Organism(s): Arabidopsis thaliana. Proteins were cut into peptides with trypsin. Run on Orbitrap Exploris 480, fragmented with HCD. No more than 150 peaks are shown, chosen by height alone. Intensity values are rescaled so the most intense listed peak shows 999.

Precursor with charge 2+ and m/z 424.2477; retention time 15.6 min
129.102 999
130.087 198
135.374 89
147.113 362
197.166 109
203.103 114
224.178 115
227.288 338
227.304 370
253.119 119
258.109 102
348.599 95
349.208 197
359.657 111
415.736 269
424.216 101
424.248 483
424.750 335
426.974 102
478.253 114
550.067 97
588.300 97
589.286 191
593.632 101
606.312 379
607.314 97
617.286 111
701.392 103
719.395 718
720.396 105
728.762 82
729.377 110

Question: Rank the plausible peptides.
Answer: KLQETTK
Reliability: 99%

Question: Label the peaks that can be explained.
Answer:
y_1-H2O: 129.10
y_6: 719.40
precursor^2: 424.25
y_5: 606.31
y_1: 147.11
precursor^2+i: 424.75
precursor-NH3^2: 415.74
y_1-NH3: 130.09
y_3: 349.21
y_5-NH3: 589.29
b_2-H2O: 224.18
internal TT: 203.10
y_4: 478.25
y_6+i: 720.40
b_6: 701.39
internal QE: 258.11
y_5-H2O: 588.30
y_5+i: 607.31

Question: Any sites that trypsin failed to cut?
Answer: It contains 1, located after K1.

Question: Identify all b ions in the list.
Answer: b6.

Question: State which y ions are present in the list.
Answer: y1, y3, y4, y5 and y6.

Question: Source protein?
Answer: Myosin-6 (XI-2, Q9LKB9), residues 998 to 1004; it is shared, with other genes numbering 2.